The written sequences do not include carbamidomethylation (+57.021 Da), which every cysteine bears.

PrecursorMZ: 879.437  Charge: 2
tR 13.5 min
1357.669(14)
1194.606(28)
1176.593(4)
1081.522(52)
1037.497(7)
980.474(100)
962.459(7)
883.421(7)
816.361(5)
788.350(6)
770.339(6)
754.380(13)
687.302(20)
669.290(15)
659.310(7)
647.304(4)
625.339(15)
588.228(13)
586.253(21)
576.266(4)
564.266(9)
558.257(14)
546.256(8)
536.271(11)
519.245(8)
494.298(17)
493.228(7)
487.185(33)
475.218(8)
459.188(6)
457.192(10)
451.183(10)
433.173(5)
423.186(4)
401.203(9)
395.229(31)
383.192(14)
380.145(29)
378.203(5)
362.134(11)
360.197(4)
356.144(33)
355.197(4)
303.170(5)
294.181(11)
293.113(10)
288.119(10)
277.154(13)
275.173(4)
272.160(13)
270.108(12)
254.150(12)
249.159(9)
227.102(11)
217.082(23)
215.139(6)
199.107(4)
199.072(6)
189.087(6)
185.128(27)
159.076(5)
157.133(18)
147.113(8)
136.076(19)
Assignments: y1 147.113 | y2 294.181 | y3 395.229 | y4 494.298 | y5 625.339 | y6 754.380 | y7 883.421 | y8 980.474 | y9 1081.522 | y10 1194.606 | y11 1357.669 | b2 185.128 | b3 272.160 | b4 401.203 | b5 564.266 | y2-NH3 277.154 | y3-NH3 378.203 | y8-H2O 962.459 | y10-H2O 1176.593 | b3-H2O 254.150 | b4-H2O 383.192 | b5-H2O 546.256 | a2 157.133 | a5 536.271 | internal AS 159.076 | internal SE-CO 189.087 | internal SE-H2O 199.072 | internal TP 199.107 | internal LT 215.139 | internal SE 217.082 | internal PE 227.102 | internal ASE-H2O 270.108 | internal ASE 288.119 | internal EY 293.113 | internal PEE 356.144 | internal SEY-H2O 362.134 | internal SEY 380.145 | internal ASEY 451.183 | internal TPEE 457.192 | internal PEEM 487.185 | internal SEYL 493.228 | internal PEEMV 586.253 | internal PEEMVT 687.302 | imm(Y) 136.076
First choice: LASEYLTPEEMVTFK
Probability correct: 0.99
Mods: none
Formula: C80H124N16O26S
Calculated monoisotopic mass: 1756.8593 Da
Share of listed intensity explained: 84%
Bonds covered: 13 of 14
Observed mass: 1756.859 Da
Order not fixed by the main ion series: L1-A2

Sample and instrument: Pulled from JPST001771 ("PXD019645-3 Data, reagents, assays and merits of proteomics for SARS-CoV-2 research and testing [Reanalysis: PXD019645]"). Conditions of this sample: material: cells. Proteins were digested with trypsin. Data were collected on Orbitrap Fusion Lumos.